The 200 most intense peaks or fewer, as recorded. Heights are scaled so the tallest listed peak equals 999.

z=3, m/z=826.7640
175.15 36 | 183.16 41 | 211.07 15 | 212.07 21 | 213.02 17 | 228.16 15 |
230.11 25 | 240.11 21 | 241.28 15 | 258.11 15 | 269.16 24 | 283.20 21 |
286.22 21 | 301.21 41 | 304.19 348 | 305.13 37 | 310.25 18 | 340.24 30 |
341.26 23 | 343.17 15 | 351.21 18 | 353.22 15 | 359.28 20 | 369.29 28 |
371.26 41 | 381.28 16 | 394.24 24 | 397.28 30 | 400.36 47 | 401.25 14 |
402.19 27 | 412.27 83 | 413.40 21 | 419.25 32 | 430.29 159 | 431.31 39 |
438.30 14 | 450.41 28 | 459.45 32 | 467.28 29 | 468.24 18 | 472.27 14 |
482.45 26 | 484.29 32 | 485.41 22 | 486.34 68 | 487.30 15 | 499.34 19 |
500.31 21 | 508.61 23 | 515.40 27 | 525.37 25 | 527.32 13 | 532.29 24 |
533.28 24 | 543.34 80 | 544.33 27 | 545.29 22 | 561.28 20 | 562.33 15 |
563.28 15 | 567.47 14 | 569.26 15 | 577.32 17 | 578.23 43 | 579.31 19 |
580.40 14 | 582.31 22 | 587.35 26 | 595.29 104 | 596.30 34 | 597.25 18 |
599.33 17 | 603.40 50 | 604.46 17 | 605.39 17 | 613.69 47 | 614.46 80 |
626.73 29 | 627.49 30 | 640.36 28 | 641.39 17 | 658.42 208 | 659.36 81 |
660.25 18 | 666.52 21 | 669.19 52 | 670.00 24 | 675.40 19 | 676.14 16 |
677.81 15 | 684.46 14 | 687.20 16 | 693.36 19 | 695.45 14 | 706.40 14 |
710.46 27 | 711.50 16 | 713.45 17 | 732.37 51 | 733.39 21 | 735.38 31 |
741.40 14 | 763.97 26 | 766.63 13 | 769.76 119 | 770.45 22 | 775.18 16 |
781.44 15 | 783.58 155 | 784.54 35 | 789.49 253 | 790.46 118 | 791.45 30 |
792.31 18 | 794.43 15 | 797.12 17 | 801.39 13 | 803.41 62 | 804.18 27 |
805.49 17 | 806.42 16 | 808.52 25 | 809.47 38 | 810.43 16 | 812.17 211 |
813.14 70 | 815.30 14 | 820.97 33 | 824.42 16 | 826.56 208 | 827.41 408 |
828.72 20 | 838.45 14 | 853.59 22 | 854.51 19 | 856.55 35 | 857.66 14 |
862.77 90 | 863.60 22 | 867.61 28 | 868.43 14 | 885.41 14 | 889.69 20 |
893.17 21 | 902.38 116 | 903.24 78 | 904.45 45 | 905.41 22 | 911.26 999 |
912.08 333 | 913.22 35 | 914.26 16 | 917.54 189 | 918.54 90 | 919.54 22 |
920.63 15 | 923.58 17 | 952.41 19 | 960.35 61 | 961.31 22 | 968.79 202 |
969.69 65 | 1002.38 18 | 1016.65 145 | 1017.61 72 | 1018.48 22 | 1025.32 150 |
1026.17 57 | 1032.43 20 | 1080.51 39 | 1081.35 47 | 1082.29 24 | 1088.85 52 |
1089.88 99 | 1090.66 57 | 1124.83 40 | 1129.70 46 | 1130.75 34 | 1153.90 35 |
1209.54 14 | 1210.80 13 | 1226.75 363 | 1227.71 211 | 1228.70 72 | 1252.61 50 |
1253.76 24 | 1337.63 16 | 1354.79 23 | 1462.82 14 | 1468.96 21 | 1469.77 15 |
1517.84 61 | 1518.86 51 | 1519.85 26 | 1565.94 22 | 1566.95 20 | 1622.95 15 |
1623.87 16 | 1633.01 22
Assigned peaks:
175.15: y1 +R
304.19: y2 +E
419.25: y3 +D
532.29: y4 +I
603.40: y5 +A
732.37: y6 +E
789.49: y7 +G
917.54: y8 +K
1016.65: y9 +V
1129.70: y10 +I
1226.75: y11 +P
1354.79: y12 +Q
1565.94: y14 +PN
783.58: y14 2+
812.17: y15 2+ +G
862.77: y16 2+ +T
911.26: y17 2+ +P
968.79: y18 2+ +D
1025.32: y19 2+ +L
1089.88: y20 2+ +E
769.76: y21 3+ +K
301.21: b3 +ATK
430.29: b4 +E
543.34: b5 +L
658.42: b6 +D
856.55: b8 +PT
1252.61: b12
286.22: y2-H2O
283.20: b3-H2O
412.27: b4-H2O
525.37: b5-H2O
902.38: y17-H2O 2+ or y17-NH3 2+
413.40: b4-H2O M+1
431.31: b4 M+1
544.33: b5 M+1
604.46: y5 M+1
659.36: b6 M+1
733.39: y6 M+1
790.46: y7 M+1
857.66: b8 M+1
918.54: y8 M+1
1017.61: y9 M+1
1130.75: y10 M+1
1227.71: y11 M+1
1253.76: b12 M+1
1566.95: y14 M+1
Proposed peptide: ATKELDPTGPNQPIVKGEAIDER
Certainty: very strong, 99%
Other possibilities: nothing close
Mods: none; Calculated monoisotopic mass: 2477.2762 Da; Mass error: -2.4 ppm; Matched intensity: 52%; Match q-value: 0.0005

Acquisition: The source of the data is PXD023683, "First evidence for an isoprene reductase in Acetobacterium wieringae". The sample: organism: enrichment culture (Acetobacterium wieringae and Comamonas sp.); material: cells; medium: H2/bicarbonate minimal medium; treatment: isoprene; time: 10 days. The protease here was trypsin. Measured on Orbitrap Fusion Lumos (HCD). The fragment scans are low resolution (about ±0.5 m/z).